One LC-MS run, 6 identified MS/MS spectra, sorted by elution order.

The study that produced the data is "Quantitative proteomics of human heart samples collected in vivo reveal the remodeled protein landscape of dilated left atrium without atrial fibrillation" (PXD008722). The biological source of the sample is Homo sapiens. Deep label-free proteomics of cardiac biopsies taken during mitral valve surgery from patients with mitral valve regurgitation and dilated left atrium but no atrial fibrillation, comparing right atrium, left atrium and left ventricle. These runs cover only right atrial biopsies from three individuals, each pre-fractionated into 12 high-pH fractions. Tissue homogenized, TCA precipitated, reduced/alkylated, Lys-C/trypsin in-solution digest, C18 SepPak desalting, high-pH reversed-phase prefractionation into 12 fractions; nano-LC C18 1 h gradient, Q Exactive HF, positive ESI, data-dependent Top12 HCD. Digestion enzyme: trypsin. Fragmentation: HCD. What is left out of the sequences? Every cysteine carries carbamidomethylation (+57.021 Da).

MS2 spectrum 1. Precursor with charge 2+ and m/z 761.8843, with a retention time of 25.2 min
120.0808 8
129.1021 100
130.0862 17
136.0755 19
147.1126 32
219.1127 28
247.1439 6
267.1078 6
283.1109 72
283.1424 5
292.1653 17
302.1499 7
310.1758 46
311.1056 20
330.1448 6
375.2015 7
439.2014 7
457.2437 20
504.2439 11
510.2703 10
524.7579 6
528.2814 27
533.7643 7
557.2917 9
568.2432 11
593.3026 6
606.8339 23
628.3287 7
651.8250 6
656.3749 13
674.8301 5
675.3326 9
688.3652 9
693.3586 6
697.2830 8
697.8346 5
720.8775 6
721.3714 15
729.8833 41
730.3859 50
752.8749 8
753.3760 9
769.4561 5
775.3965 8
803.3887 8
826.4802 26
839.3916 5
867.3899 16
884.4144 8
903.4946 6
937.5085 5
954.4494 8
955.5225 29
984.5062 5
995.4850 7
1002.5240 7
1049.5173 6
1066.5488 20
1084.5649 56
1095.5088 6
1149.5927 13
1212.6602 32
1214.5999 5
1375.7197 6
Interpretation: M(ox)YKEEGLKAFYK (0.99)
PTMs: oxidation on M1
Protein match: Solute carrier family 25 member 3 (SLC25A3, Q00325)
Measured neutral mass: 1521.754 Da
Fragment assignments: 120.0808 [imm. F]; 129.1021 [y(1)-H2O]; 130.0862 [y(1)-NH3]; 136.0755 [imm. Y]; 147.1126 [y(1)]; 219.1127 [int. AF]; 283.1109 [a(2)]; 292.1653 [y(2)-H2O]; 310.1758 [y(2)]; 311.1056 [b(2)]; 375.2015 [b(3)-CH4SO]; 439.2014 [b(3)]; 457.2437 [y(3)]; 504.2439 [b(4)-CH4SO]; 510.2703 [y(4)-H2O]; 524.7579 [b(9)-H2O^2+]; 528.2814 [y(4)]; 533.7643 [b(9)^2+]; 568.2432 [b(4)]; 606.8339 [y(10)^2+]; 656.3749 [y(5)]; 688.3652 [y(11)^2+]; 697.2830 [b(5)]; 729.8833 [precursor-CH4SO^2+]; 730.3859 [precursor-CH4SO^2+ iso1]; 752.8749 [precursor-H2O^2+]; 753.3760 [precursor-NH3^2+]; 769.4561 [y(6)]; 803.3887 [b(7)-CH4SO]; 826.4802 [y(7)]; 839.3916 [a(7)]; 867.3899 [b(7)]; 937.5085 [y(8)-H2O]; 955.5225 [y(8)]; 995.4850 [b(8)]; 1002.5240 [b(9)-CH4SO]; 1066.5488 [y(9)-H2O]; 1084.5649 [y(9)]; 1149.5927 [b(10)-CH4SO]; 1212.6602 [y(10)]; 1375.7197 [y(11)]

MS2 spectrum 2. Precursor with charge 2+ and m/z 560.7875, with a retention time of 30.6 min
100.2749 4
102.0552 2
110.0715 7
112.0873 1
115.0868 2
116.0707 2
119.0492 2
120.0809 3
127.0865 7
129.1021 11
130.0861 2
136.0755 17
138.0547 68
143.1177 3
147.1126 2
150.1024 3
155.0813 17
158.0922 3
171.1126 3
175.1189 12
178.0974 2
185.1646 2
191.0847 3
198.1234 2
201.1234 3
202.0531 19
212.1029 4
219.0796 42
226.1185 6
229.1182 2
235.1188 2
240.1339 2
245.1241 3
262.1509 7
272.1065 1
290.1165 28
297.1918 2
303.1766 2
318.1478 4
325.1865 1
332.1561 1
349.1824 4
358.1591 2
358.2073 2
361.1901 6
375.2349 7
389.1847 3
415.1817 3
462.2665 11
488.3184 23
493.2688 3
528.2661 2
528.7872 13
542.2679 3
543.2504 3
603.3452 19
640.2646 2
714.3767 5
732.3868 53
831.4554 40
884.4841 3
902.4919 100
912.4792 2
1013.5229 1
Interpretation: AM(ox)AVEDIISR (0.99)
PTMs: oxidation on M2
Protein match: Complement component C8 alpha chain (C8A, P07357)
Measured neutral mass: 1119.560 Da
Fragment assignments: 102.0552 [imm. E]; 112.0873 [imm. R-NH3]; 143.1177 [int. AV-CO]; 155.0813 [b(2)-CH4SO]; 158.0922 [y(1)-NH3]; 171.1126 [int. AV]; 175.1189 [y(1)]; 191.0847 [a(2)]; 201.1234 [int. IS]; 219.0796 [b(2)]; 226.1185 [b(3)-CH4SO]; 229.1182 [int. VE]; 245.1241 [y(2)-NH3]; 262.1509 [y(2)]; 272.1065 [b(3)-H2O]; 290.1165 [b(3)]; 318.1478 [int. M(ox)AV]; 325.1865 [b(4)-CH4SO]; 358.1591 [int. EDI]; 358.2073 [y(3)-NH3]; 361.1901 [a(4)]; 375.2349 [y(3)]; 389.1847 [b(4)]; 415.1817 [int. AVED]; 488.3184 [y(4)]; 528.7872 [precursor-CH4SO^2+]; 603.3452 [y(5)]; 714.3767 [y(6)-H2O]; 732.3868 [y(6)]; 831.4554 [y(7)]; 884.4841 [y(8)-H2O]; 902.4919 [y(8)]

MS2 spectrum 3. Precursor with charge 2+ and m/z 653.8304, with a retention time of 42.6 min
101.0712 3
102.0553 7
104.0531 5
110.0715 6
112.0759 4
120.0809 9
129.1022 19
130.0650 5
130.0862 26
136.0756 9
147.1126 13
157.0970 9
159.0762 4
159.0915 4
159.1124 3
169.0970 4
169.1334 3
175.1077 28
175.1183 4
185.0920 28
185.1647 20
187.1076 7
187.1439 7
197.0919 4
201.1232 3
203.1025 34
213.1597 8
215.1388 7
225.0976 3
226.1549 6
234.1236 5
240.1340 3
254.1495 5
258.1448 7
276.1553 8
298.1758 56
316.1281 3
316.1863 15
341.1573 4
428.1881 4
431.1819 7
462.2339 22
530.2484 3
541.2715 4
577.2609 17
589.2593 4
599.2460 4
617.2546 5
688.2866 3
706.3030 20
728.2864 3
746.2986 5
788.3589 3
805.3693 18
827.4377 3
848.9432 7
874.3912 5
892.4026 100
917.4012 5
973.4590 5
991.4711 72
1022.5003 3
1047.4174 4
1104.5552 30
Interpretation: TTIVSVEDWEK (0.99)
PTMs: none
Protein match: E3 ubiquitin-protein ligase RNF123 (RNF123, Q5XPI4)
Measured neutral mass: 1305.646 Da
Fragment assignments: 102.0553 [imm. E]; 129.1022 [y(1)-H2O]; 130.0862 [y(1)-NH3]; 147.1126 [y(1)]; 159.0915 [imm. W]; 159.1124 [int. VS-CO]; 169.0970 [int. VS-H2O]; 175.1077 [a(2)]; 185.0920 [b(2)-H2O]; 185.1647 [int. IV-CO]; 187.1076 [int. VS]; 187.1439 [int. TI-CO]; 203.1025 [b(2)]; 213.1597 [int. IV]; 215.1388 [int. TI]; 258.1448 [y(2)-H2O]; 276.1553 [y(2)]; 298.1758 [b(3)-H2O]; 316.1281 [int. WE]; 316.1863 [b(3)]; 462.2339 [y(3)]; 577.2609 [y(4)]; 688.2866 [y(5)-H2O]; 706.3030 [y(5)]; 805.3693 [y(6)]; 874.3912 [y(7)-H2O]; 892.4026 [y(7)]; 973.4590 [y(8)-H2O]; 991.4711 [y(8)]; 1104.5552 [y(9)]

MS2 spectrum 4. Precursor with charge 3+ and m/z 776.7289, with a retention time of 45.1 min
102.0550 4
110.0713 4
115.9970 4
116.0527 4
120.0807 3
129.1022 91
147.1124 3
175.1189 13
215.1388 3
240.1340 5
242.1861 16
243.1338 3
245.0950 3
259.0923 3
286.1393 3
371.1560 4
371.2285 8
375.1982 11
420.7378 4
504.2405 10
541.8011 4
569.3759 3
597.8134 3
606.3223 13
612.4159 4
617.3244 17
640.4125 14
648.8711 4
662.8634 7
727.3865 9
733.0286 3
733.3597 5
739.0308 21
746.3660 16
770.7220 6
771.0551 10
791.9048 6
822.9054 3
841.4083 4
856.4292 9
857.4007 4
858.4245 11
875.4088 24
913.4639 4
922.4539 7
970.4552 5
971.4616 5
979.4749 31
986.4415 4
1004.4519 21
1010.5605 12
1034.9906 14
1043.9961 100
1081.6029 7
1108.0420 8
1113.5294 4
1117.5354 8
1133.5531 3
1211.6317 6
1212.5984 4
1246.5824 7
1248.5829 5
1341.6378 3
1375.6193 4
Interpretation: LKENQARIEELEEELEAER (0.99)
PTMs: none
Protein match: Myosin-6 (MYH6, P13533)
Measured neutral mass: 2327.165 Da
Fragment assignments: 102.0550 [imm. E]; 175.1189 [y(1)]; 215.1388 [int. IE-CO]; 242.1861 [b(2)]; 243.1338 [int. IE]; 259.0923 [int. EE]; 371.2285 [b(3)]; 375.1982 [y(3)]; 420.7378 [b(7)^2+]; 504.2405 [y(4)]; 541.8011 [b(9)^2+]; 597.8134 [b(10)-NH3^2+]; 606.3223 [b(10)^2+]; 617.3244 [y(5)]; 662.8634 [b(11)^2+]; 727.3865 [b(12)^2+]; 739.0308 [y(18)^3+]; 746.3660 [y(6)]; 770.7220 [precursor-H2O^3+]; 771.0551 [precursor-NH3^3+]; 791.9048 [b(13)^2+]; 822.9054 [y(13)^2+]; 856.4292 [b(14)^2+]; 857.4007 [y(7)-H2O]; 858.4245 [y(14)^2+]; 875.4088 [y(7)]; 922.4539 [y(15)^2+]; 979.4749 [y(16)^2+]; 986.4415 [y(8)-H2O]; 1004.4519 [y(8)]; 1034.9906 [y(17)-H2O^2+]; 1043.9961 [y(17)^2+]; 1108.0420 [y(18)^2+]; 1117.5354 [y(9)]; 1211.6317 [b(10)]; 1246.5824 [y(10)]; 1375.6193 [y(11)]

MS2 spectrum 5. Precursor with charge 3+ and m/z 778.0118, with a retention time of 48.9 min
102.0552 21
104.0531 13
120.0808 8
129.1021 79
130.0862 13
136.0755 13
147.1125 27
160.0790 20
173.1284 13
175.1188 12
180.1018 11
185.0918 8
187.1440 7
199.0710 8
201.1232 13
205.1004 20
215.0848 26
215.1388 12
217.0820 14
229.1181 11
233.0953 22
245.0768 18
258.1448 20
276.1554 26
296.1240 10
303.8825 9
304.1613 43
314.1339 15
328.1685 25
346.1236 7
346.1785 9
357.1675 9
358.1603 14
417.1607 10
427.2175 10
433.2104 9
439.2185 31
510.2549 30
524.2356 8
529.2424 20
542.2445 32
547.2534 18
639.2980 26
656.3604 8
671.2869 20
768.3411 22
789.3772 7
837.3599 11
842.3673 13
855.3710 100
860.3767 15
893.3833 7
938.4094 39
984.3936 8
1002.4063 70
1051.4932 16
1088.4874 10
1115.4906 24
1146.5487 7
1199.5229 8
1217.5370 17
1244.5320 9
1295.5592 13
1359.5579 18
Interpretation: MTLSNPSELDELM(ox)SEEAYEK (0.99)
PTMs: oxidation on M13
Protein match: Glycine cleavage system H protein, mitochondrial (GCSH, P23434)
Measured neutral mass: 2331.014 Da
Fragment assignments: 102.0552 [imm. E]; 104.0531 [imm. M]; 129.1021 [y(1)-H2O]; 130.0862 [y(1)-NH3]; 136.0755 [imm. Y]; 147.1125 [y(1)]; 173.1284 [int. LS-CO]; 185.0918 [int. PS]; 187.1440 [int. TL-CO]; 199.0710 [int. SE-H2O]; 201.1232 [int. LS]; 205.1004 [a(2)]; 215.0848 [b(2)-H2O]; 215.1388 [int. TL]; 217.0820 [int. SE]; 229.1181 [int. LD]; 233.0953 [b(2)]; 245.0768 [int. DE]; 258.1448 [y(2)-H2O]; 276.1554 [y(2)]; 296.1240 [int. PSE-H2O]; 314.1339 [int. PSE]; 328.1685 [b(3)-H2O]; 346.1236 [int. SEE]; 346.1785 [b(3)]; 358.1603 [int. ELD]; 417.1607 [int. SEEA]; 427.2175 [int. PSEL]; 433.2104 [b(4)]; 439.2185 [y(3)]; 510.2549 [y(4)]; 529.2424 [b(5)-H2O]; 542.2445 [int. PSELD]; 547.2534 [b(5)]; 639.2980 [y(5)]; 671.2869 [int. PSELDE]; 768.3411 [y(6)]; 837.3599 [y(7)-H2O]; 842.3673 [b(8)-H2O]; 855.3710 [y(7)]; 860.3767 [b(8)]; 893.3833 [y(15)^2+]; 938.4094 [y(8)-CH4SO]; 984.3936 [y(8)-H2O]; 1002.4063 [y(8)]; 1051.4932 [y(9)-CH4SO]; 1088.4874 [b(10)]; 1115.4906 [y(9)]; 1199.5229 [b(11)-H2O]; 1217.5370 [b(11)]; 1244.5320 [y(10)]; 1295.5592 [y(11)-CH4SO]; 1359.5579 [y(11)]

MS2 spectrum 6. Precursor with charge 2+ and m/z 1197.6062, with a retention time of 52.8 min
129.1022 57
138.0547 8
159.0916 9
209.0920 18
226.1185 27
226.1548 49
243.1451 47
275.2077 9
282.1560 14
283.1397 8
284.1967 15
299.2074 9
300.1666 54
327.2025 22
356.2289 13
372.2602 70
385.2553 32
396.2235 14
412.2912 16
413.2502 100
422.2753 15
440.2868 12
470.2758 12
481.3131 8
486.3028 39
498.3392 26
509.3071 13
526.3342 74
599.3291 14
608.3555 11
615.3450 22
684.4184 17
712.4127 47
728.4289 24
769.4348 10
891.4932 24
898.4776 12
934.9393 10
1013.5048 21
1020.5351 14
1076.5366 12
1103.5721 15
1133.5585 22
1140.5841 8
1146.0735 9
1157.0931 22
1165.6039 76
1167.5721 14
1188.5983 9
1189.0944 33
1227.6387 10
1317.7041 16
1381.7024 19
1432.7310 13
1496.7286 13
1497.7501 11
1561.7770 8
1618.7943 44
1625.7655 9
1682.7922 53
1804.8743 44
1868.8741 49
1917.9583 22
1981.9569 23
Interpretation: NKGIIWGEDTLM(ox)EYLENPKK (0.99)
PTMs: oxidation on M12
Protein match: Cytochrome c (CYCS, P99999)
Measured neutral mass: 2393.198 Da
Fragment assignments: 129.1022 [y(1)-H2O]; 159.0916 [imm. W]; 226.1185 [b(2)-NH3]; 226.1548 [int. PK]; 243.1451 [b(2)]; 275.2077 [y(2)]; 282.1560 [b(3)-H2O]; 283.1397 [b(3)-NH3]; 284.1967 [int. GII]; 299.2074 [int. KGI]; 300.1666 [b(3)]; 372.2602 [y(3)]; 385.2553 [a(4)]; 396.2235 [b(4)-NH3]; 412.2912 [int. KGII]; 413.2502 [b(4)]; 470.2758 [int. GIIW]; 486.3028 [y(4)]; 498.3392 [a(5)]; 509.3071 [b(5)-NH3]; 526.3342 [b(5)]; 615.3450 [y(5)]; 684.4184 [a(6)]; 712.4127 [b(6)]; 728.4289 [y(6)]; 769.4348 [b(7)]; 891.4932 [y(7)]; 898.4776 [b(8)]; 934.9393 [y(15)^2+]; 1013.5048 [b(9)]; 1020.5351 [y(8)]; 1076.5366 [y(18)^2+]; 1103.5721 [y(9)-CH4SO]; 1140.5841 [y(19)^2+]; 1165.6039 [precursor-CH4SO^2+]; 1167.5721 [y(9)]; 1188.5983 [precursor-H2O^2+]; 1189.0944 [precursor-NH3^2+]; 1227.6387 [b(11)]; 1317.7041 [y(11)-CH4SO]; 1381.7024 [y(11)]; 1432.7310 [y(12)-CH4SO]; 1496.7286 [y(12)]; 1561.7770 [y(13)-CH4SO]; 1618.7943 [y(14)-CH4SO]; 1625.7655 [y(13)]; 1682.7922 [y(14)]; 1804.8743 [y(15)-CH4SO]; 1868.8741 [y(15)]; 1917.9583 [y(16)-CH4SO]; 1981.9569 [y(16)]